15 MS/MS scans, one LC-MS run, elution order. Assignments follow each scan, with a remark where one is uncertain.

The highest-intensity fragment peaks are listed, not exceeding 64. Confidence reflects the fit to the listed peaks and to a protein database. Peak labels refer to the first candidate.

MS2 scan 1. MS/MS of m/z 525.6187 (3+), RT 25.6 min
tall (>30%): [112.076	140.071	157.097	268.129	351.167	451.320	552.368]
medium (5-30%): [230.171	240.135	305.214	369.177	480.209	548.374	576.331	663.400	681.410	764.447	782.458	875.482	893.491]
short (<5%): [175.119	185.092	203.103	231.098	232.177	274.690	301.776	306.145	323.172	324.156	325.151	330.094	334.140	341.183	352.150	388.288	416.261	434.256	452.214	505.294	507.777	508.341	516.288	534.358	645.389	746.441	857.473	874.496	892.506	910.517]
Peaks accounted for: 451.32 = y1 +K(tmtpro), 548.37 = y2 +P, 274.69 = y2²⁺, 663.40 = y3 +D, 764.45 = y4 +T, 434.26 = b1 +(tmtpro)-E, 505.29 = b2 +A, 576.33 = b3 +A, 645.39 = y3-H2O, 746.44 = y4-H2O, 305.21 = whole tag
Leading candidate: (tmtpro)-EAAM(ox)STDPK(tmtpro) isolated at M+1
Estimated confidence: good
Backbone bonds with an ion: 7 of 8
Measured neutral mass: 1573.834 Da (M+1 peak)

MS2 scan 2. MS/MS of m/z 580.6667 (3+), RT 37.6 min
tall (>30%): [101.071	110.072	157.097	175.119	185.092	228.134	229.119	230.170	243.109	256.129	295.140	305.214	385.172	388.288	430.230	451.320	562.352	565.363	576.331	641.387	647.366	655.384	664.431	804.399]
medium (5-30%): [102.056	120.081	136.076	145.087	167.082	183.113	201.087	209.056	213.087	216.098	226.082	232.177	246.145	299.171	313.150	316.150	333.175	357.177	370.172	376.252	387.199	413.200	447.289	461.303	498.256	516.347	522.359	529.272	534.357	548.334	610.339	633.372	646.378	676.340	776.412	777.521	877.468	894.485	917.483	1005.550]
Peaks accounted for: 246.15 = y2 +QV, 333.18 = y3 +S, 430.23 = y4 +P, 376.25 = b1 +(tmtpro)-A, 447.29 = b2 +A, 576.33 = b3 +E, 647.37 = b4 +A, 776.41 = b5 +E, 655.38 = b7²⁺ +TK(tmtpro), 228.13 = y2-H2O, 229.12 = y2-NH3, 316.15 = y3-NH3, 413.20 = y4-NH3, 646.38 = b7-H2O²⁺, 548.33 = a3, 295.14 = internal-PSQ-H2O, 313.15 = internal-PSQ, 101.07 = Imm-Q, 102.06 = Imm-E, 305.21 = whole tag
Leading candidate: (tmtpro)-AAEAETK(tmtpro)PSQV isolated at M+1
Estimated confidence: firm
Backbone bonds with an ion: 8 of 10
Measured neutral mass: 1738.978 Da (M+1 peak)

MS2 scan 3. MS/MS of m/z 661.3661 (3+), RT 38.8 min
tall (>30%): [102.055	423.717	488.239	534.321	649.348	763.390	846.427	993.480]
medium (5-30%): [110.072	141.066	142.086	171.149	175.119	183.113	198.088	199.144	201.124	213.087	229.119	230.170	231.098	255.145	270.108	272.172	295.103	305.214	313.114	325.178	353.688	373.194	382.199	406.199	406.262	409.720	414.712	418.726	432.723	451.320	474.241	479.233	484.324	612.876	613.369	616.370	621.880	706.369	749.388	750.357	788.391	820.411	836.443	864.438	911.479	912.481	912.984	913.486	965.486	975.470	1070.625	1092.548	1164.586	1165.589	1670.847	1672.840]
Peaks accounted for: 175.12 = y1 +R, 272.17 = y2 +P, 484.32 = y4 +VL, 613.37 = y5 +E, 616.37 = y8²⁺ +GK(tmtpro)E, 750.36 = b4, 749.39 = b8²⁺, 255.15 = y2-NH3, 406.26 = a1, 102.06 = Imm-E, 305.21 = whole tag
Leading candidate: (tmtpro)-ENSDGK(tmtpro)EEVLPR isolated at M+1
Estimated confidence: fair
Measured neutral mass: 1981.076 Da (M+1 peak)

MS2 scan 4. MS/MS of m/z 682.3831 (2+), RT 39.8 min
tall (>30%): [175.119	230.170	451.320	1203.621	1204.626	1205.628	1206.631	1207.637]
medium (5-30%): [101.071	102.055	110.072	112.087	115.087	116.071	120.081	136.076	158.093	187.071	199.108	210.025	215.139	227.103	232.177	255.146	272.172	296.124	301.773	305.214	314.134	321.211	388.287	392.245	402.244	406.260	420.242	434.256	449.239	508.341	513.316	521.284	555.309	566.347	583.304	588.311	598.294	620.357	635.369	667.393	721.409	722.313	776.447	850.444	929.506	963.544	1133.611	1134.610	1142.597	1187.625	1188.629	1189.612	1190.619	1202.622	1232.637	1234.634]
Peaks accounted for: 175.12 = y1 +R, 272.17 = y2 +P, 513.32 = y4 +LQ, 929.51 = y8, 434.26 = b1 +(tmtpro)-E, 521.28 = b2 +S, 620.36 = b3 +V, 721.41 = b4 +T, 850.44 = b5 +E, 963.54 = b6 +L, 1188.63 = b8 +QP, 158.09 = y1-NH3, 255.15 = y2-NH3, 406.26 = a1, 101.07 = Imm-Q, 102.06 = Imm-E, 112.09 = Imm-R-NH3, 305.21 = whole tag
Leading candidate: (tmtpro)-ESVTELQPR isolated at M+1
Estimated confidence: firm
Backbone bonds with an ion: 8 of 8
Measured neutral mass: 1362.752 Da (M+1 peak)

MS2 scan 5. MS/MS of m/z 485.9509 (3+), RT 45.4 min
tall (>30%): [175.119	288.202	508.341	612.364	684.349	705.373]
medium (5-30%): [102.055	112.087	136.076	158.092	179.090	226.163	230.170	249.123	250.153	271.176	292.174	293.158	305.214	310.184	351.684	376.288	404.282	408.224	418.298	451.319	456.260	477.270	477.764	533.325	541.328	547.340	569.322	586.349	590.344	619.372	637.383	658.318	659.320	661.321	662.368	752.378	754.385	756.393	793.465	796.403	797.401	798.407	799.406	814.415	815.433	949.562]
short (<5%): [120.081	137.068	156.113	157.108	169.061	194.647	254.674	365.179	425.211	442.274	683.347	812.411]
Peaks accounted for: 451.32 = y1 +K(tmtpro), 226.16 = y1²⁺, 508.34 = y2 +G, 254.67 = y2²⁺, 637.38 = y3 +E, 404.28 = b1 +(tmtpro)-V, 533.33 = b2 +E, 590.34 = b3 +G, 705.37 = b4 +D, 619.37 = y3-H2O, 376.29 = a1, 102.06 = Imm-E, 305.21 = whole tag
Leading candidate: (tmtpro)-VEGDIEGK(tmtpro) isolated at M+1
Estimated confidence: firm
Backbone bonds with an ion: 7 of 7
Measured neutral mass: 1454.831 Da (M+1 peak)

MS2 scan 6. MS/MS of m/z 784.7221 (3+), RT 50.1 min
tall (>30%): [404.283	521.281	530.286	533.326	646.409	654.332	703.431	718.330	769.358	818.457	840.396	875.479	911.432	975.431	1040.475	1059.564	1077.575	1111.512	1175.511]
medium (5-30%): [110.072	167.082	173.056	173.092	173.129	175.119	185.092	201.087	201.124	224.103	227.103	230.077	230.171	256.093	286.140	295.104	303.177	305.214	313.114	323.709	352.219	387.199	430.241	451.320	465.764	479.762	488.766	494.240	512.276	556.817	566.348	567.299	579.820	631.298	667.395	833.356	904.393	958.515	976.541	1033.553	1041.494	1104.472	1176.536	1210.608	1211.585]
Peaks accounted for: 175.12 = y1 +R, 494.24 = y4 +TM(ox)A, 631.30 = y5 +H, 718.33 = y6 +S, 833.36 = y7 +D, 904.39 = y8 +A, 975.43 = y9 +A, 1104.47 = y10 +E, 1175.51 = y11 +A, 404.28 = b1 +(tmtpro)-V, 533.33 = b2 +E, 646.41 = b3 +L, 703.43 = b4 +G, 818.46 = b5 +D, 875.48 = b6 +G, 1077.58 = b8 +TT, 430.24 = y4-CH4SO, 567.30 = y5-CH4SO, 654.33 = y6-CH4SO, 769.36 = y7-CH4SO, 840.40 = y8-CH4SO, 911.43 = y9-CH4SO, 1040.48 = y10-CH4SO, 1111.51 = y11-CH4SO, 958.52 = b7-H2O, 1059.56 = b8-H2O, 173.06 = internal-GD, 173.09 = internal-AE-CO, 173.13 = internal-TV-CO, 201.09 = internal-AE, 201.12 = internal-TV, 230.08 = internal-GDG, 286.14 = internal-LGD, 110.07 = Imm-H, 305.21 = whole tag
Leading candidate: (tmtpro)-VELGDGTTVAEAADSHTM(ox)AR isolated at M+1
Estimated confidence: firm
Backbone bonds with an ion: 16 of 19
Measured neutral mass: 2351.144 Da (M+1 peak)

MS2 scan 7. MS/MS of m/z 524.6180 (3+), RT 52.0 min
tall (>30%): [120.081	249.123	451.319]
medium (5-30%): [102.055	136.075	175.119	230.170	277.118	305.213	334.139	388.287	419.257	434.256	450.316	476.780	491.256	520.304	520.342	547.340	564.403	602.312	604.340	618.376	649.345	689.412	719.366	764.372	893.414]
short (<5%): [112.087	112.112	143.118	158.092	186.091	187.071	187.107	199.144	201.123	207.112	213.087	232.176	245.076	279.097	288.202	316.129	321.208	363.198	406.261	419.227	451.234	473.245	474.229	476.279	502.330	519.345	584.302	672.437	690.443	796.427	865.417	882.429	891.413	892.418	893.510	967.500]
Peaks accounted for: 175.12 = y1 +R, 363.20 = y3 +TS, 491.26 = y4 +Q, 604.34 = y5 +I, 719.37 = y6 +D, 882.43 = y7 +Y, 434.26 = b1 +(tmtpro)-E, 547.34 = b2 +I, 618.38 = b3 +A, 689.41 = b4 +A, 967.50 = b6 +YD, 158.09 = y1-NH3, 473.25 = y4-H2O, 474.23 = y4-NH3, 406.26 = a1, 519.35 = a2, 419.23 = internal-IAAY, 102.06 = Imm-E, 112.09 = Imm-R-NH3, 136.08 = Imm-Y, 305.21 = whole tag
Leading candidate: (tmtpro)-EIAAYDIQTSR isolated at M+1
Estimated confidence: firm
Backbone bonds with an ion: 9 of 10
Taxon: Arabidopsis thaliana
Measured neutral mass: 1570.832 Da (M+1 peak)

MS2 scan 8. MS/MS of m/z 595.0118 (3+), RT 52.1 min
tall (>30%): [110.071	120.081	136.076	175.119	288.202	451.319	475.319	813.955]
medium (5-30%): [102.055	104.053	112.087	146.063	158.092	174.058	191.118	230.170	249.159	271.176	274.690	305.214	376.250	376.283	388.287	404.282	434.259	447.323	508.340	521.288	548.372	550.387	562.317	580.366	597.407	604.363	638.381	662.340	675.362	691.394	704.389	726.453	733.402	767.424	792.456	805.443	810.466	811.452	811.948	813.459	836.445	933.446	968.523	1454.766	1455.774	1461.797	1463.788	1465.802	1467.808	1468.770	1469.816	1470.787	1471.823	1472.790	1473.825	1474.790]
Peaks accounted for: 451.32 = y1 +K(tmtpro), 580.37 = y2 +E, 404.28 = b1 +(tmtpro)-V, 475.32 = b2 +A, 604.36 = b3 +E, 733.40 = b4 +E, 691.39 = y3-H2O, 376.28 = a1, 447.32 = a2, 102.06 = Imm-E, 112.09 = Imm-R-NH3, 305.21 = whole tag
Leading candidate: (tmtpro)-VAEEIAREEK(tmtpro) isolated at M+1
Estimated confidence: firm
Backbone bonds with an ion: 6 of 9
Measured neutral mass: 1782.014 Da (M+1 peak)

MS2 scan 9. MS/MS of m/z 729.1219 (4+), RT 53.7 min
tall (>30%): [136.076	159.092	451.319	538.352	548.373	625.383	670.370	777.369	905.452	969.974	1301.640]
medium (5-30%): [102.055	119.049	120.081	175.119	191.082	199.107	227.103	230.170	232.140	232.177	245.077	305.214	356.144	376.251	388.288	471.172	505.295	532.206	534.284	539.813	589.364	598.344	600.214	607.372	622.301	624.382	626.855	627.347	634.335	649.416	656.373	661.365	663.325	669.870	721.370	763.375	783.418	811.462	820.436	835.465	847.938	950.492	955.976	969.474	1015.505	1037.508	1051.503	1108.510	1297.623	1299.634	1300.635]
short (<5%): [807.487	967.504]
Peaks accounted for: 451.32 = y1 +K(tmtpro), 538.35 = y2 +S, 625.38 = y3 +S, 811.46 = y4 +W, 376.25 = b1 +(tmtpro)-A, 505.30 = b2 +E, 634.34 = b3 +E, 763.38 = b4 +E, 598.34 = b5²⁺ +K(tmtpro), 626.86 = b6²⁺ +G, 670.37 = b7²⁺ +S, 783.42 = b9²⁺ +PE, 847.94 = b10²⁺ +E, 905.45 = b11²⁺ +D, 969.97 = b12²⁺ +E, 1051.50 = b13²⁺ +Y, 607.37 = y3-H2O, 661.37 = b7-H2O²⁺, 199.11 = internal-PE-CO, 227.10 = internal-PE, 245.08 = internal-ED, 356.14 = internal-PEE, 471.17 = internal-PEED, 600.21 = internal-PEEDE, 820.44 = internal-EEEK(tmtpro), 102.06 = Imm-E, 136.08 = Imm-Y, 159.09 = Imm-W, 305.21 = whole tag
Leading candidate: (tmtpro)-AEEEK(tmtpro)GSPEEDEYWSSK(tmtpro) isolated at M+1
Estimated confidence: firm
Backbone bonds with an ion: 15 of 16
Measured neutral mass: 2912.458 Da (M+1 peak)

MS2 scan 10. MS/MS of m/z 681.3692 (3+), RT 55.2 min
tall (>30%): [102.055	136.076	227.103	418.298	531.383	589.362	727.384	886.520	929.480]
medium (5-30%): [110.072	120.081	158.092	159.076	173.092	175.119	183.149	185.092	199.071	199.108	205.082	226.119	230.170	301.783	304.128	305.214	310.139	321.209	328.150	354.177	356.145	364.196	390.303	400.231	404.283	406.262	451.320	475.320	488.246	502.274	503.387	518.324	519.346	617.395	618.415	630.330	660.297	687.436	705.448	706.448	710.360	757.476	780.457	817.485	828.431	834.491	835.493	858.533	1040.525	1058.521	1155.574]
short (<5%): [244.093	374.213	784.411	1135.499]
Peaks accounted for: 175.12 = y1 +R, 374.21 = y3 +QA, 502.27 = y4 +Q, 630.33 = y5 +Q, 727.38 = y6 +P, 364.20 = y6²⁺, 828.43 = y7 +T, 929.48 = y8 +T, 1058.52 = y9 +E, 1155.57 = y10 +P, 418.30 = b1 +(tmtpro)-L, 531.38 = b2 +L, 757.48 = b4 +PE, 886.52 = b5 +E, 158.09 = y1-NH3, 710.36 = y6-NH3, 390.30 = a1, 503.39 = a2, 199.11 = internal-TP, 226.12 = internal-PQ, 227.10 = internal-PE, 310.14 = internal-PET-H2O, 328.15 = internal-PET, 354.18 = internal-PQQ, 356.15 = internal-PEE, 102.06 = Imm-E, 305.21 = whole tag
Leading candidate: (tmtpro)-LLPEEPETTPQQQAR isolated at M+1
Estimated confidence: firm
Backbone bonds with an ion: 12 of 14
Measured neutral mass: 2041.086 Da (M+1 peak)

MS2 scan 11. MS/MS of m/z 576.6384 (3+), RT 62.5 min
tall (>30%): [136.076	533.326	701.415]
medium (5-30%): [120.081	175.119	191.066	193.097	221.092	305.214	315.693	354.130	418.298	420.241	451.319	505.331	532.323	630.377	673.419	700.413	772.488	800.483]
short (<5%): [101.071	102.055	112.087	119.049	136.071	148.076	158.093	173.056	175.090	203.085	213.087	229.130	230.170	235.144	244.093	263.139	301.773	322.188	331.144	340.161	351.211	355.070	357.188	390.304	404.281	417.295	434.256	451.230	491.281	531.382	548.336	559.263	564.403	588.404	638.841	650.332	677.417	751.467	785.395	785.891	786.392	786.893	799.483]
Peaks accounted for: 175.12 = y1 +R, 322.19 = y2 +F, 451.23 = y3 +E, 404.28 = b1 +(tmtpro)-V, 505.33 = b2 +T, 638.84 = b8²⁺, 158.09 = y1-NH3, 102.06 = Imm-E, 112.09 = Imm-R-NH3, 120.08 = Imm-F, 305.21 = whole tag
Leading candidate: (tmtpro)-VTERELEDEFR isolated at M+1
Estimated confidence: tentative
Measured neutral mass: 1726.893 Da (M+1 peak)

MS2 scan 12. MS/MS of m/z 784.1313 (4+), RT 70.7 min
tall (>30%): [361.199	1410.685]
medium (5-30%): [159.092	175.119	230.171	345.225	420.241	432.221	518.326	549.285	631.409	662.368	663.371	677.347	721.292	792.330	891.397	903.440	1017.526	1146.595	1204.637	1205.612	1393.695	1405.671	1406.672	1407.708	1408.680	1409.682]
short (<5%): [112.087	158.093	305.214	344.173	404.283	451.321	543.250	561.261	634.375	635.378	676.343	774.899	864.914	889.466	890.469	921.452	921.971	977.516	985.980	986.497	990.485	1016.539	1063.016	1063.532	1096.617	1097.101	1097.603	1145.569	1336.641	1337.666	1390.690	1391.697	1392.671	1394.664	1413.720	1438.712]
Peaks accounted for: 175.12 = y1 +R, 432.22 = y4 +AAD, 561.26 = y5 +E, 721.29 = y6 +C(cam), 792.33 = y7 +A, 891.40 = y8 +V, 404.28 = b1 +(tmtpro)-V, 518.33 = b2 +N, 631.41 = b3 +L, 864.91 = b14²⁺, 921.45 = b15²⁺ +I, 985.98 = b16²⁺ +E, 158.09 = y1-NH3, 543.25 = y5-H2O, 1063.02 = b18-H2O²⁺, 112.09 = Imm-R-NH3, 305.21 = whole tag
Leading candidate: (tmtpro)-VNLPN(deam)GDM(ox)VGHTGDIEATVVAC(cam)EAADR isolated at M+1
Estimated confidence: good
Backbone bonds with an ion: 12 of 26
Measured neutral mass: 3132.496 Da (M+1 peak)

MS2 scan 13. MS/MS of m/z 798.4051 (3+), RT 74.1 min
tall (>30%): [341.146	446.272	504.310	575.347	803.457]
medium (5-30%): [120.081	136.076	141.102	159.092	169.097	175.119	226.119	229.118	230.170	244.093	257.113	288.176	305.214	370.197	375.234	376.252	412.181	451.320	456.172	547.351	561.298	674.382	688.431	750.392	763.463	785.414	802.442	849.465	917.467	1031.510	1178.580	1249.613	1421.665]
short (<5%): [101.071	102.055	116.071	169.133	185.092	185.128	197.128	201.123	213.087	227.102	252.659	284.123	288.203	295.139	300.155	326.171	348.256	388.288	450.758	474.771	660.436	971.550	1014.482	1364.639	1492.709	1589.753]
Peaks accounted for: 175.12 = y1 +R, 288.20 = y2 +I, 375.23 = y3 +S, 446.27 = y4 +A, 561.30 = y5 +D, 674.38 = y6 +L, 802.44 = y7 +Q, 917.47 = y8 +D, 1031.51 = y9 +N, 1178.58 = y10 +F, 1249.61 = y11 +A, 1364.64 = y12 +D, 1421.67 = y13 +G, 1492.71 = y14 +A, 1589.75 = y15 +P, 376.25 = b1 +(tmtpro)-A, 504.31 = b2 +Q, 575.35 = b3 +A, 688.43 = b4 +L, 803.46 = b5 +D, 971.55 = b7 +PA, 785.41 = y7-NH3, 1014.48 = y9-NH3, 348.26 = a1, 547.35 = a3, 660.44 = a4, 141.10 = internal-PA-CO, 169.10 = internal-PA, 185.09 = internal-DP-CO, 185.13 = internal-AL, 201.12 = internal-SI, 213.09 = internal-DP, 226.12 = internal-PAG, 229.12 = internal-LD, 244.09 = internal-DQ, 284.12 = internal-DPA, 300.16 = internal-ALD, 326.17 = internal-LDP, 341.15 = internal-DPAG, 412.18 = internal-PAGDA, 101.07 = Imm-Q, 120.08 = Imm-F, 305.21 = whole tag
Leading candidate: (tmtpro)-AQALDPAGDAFNDQLDASIR isolated at M+1
Estimated confidence: firm
Backbone bonds with an ion: 19 of 19
Measured neutral mass: 2392.193 Da (M+1 peak)

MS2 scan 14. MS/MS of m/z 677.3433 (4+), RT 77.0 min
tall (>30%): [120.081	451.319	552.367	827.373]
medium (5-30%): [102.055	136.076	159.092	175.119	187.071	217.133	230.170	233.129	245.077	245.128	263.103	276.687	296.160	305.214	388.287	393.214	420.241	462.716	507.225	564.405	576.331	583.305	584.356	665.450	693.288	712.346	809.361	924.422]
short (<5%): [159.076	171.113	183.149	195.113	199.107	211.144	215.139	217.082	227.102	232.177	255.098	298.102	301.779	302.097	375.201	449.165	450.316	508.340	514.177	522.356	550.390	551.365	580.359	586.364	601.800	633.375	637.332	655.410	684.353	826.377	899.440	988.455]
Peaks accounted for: 451.32 = y1 +K(tmtpro), 552.37 = y2 +T, 276.69 = y2²⁺, 665.45 = y3 +L, 420.24 = b1 +(tmtpro)-D, 583.31 = b2 +Y, 712.35 = b3 +E, 827.37 = b4 +D, 924.42 = b5 +P, 809.36 = b4-H2O, 684.35 = a3, 159.08 = internal-DA-CO, 171.11 = internal-PT-CO, 187.07 = internal-DA, 195.11 = internal-PP, 199.11 = internal-PT, 215.14 = internal-LT, 217.08 = internal-ED-CO, 217.13 = internal-PF-CO, 245.08 = internal-ED, 245.13 = internal-PF, 263.10 = internal-FD, 296.16 = internal-PPT, 302.10 = internal-DAD, 393.21 = internal-PPPT, 449.17 = internal-FDAD, 507.23 = internal-PFFD, 637.33 = internal-PPPTPF, 693.29 = internal-PFFDAD, 102.06 = Imm-E, 120.08 = Imm-F, 136.08 = Imm-Y, 305.21 = whole tag
Leading candidate: (tmtpro)-DYEDPPPTPFFDADELTK(tmtpro) isolated at M+1
Estimated confidence: good
Backbone bonds with an ion: 8 of 17
Measured neutral mass: 2705.344 Da (M+1 peak)

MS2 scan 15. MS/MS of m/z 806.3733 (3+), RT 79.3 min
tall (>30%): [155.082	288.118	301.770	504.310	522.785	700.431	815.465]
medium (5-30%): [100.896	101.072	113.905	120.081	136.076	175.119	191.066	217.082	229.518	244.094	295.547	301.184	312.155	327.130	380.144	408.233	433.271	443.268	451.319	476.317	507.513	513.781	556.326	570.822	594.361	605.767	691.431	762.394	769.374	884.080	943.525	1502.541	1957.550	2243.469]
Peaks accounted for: 191.07 = y2 +GD, 288.12 = y3 +P, 433.27 = b2 +(tmtpro)-AG, 504.31 = b3 +A, 700.43 = b5 +PV, 815.47 = b6 +D, 943.53 = b7 +Q, 476.32 = a3, 155.08 = internal-PG, 217.08 = internal-SE, 244.09 = internal-DQ, 312.16 = internal-PVD, 380.14 = internal-SEY, 101.07 = Imm-Q, 120.08 = Imm-F, 136.08 = Imm-Y
Leading candidate: (tmtpro)-AGAPVDQTIDAFSEYMEPGD
Estimated confidence: good
Backbone bonds with an ion: 7 of 19
Measured neutral mass: 2416.098 Da
Cleavage: one end was not made by the enzyme

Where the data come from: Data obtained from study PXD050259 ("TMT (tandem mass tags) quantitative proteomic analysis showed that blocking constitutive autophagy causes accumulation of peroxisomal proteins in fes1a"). Species of origin: Arabidopsis thaliana. Recorded for this sample: material: seedlings; medium: MS solid medium. Digestion was done with trypsin. Instrument used: Q Exactive HF. Fragmentation used: HCD.